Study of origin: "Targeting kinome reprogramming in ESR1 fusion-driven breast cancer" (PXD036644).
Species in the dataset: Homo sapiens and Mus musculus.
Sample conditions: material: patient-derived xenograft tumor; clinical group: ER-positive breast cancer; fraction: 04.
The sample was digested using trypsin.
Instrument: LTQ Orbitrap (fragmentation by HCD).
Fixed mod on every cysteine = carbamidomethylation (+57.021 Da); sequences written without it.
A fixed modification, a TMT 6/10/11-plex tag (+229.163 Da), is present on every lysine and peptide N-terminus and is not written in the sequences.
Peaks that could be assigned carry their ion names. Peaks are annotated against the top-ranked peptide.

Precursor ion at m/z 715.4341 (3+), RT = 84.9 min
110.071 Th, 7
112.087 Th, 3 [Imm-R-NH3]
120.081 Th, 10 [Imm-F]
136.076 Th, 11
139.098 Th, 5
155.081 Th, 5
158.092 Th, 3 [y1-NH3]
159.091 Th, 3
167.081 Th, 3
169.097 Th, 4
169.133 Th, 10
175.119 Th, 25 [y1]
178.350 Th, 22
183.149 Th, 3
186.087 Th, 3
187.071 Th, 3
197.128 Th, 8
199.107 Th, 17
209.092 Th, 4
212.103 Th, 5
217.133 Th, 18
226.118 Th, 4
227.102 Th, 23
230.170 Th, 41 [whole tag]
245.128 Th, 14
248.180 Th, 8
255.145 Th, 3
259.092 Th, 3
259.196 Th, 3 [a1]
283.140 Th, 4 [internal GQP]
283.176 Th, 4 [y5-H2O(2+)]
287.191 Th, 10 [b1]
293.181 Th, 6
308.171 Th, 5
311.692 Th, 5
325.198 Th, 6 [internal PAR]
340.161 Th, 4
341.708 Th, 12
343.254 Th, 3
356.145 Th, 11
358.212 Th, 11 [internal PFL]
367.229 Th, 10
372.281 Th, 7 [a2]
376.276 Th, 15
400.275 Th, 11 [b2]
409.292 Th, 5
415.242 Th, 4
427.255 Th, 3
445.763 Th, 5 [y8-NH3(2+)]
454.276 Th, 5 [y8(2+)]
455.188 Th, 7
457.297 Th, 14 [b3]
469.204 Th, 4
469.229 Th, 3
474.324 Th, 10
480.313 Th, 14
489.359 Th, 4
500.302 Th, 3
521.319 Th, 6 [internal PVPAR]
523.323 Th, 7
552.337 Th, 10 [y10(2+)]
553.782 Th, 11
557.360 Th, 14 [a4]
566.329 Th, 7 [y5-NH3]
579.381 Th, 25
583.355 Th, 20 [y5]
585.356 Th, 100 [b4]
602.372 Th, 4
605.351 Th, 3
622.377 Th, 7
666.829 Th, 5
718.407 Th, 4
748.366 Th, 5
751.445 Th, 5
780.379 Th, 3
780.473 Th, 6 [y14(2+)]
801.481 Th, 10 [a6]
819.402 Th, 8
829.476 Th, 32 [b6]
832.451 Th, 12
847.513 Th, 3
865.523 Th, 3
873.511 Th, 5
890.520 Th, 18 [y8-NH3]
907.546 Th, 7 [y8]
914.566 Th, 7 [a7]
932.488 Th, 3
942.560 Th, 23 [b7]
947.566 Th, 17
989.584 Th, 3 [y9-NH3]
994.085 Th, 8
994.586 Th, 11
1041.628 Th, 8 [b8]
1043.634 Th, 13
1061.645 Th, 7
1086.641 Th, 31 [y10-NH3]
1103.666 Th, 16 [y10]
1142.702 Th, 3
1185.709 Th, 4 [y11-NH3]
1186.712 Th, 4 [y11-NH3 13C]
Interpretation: GLGQPFLVPVPARPPLTR - very strong
PTMs: only the fixed ones
Formula: C98[13C]4H167N26[15N]O23
Calculated monoisotopic mass: 2143.2833 Da
Matched intensity: 50%
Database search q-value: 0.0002
From protein: Probable inactive tRNA-specific adenosine deaminase-like protein 3 (ADAT3, Q96EY9)
Position in protein: 119-136
Order not fixed by the main ion series: P5-F6, P9-V10, P11-R13, P14-T17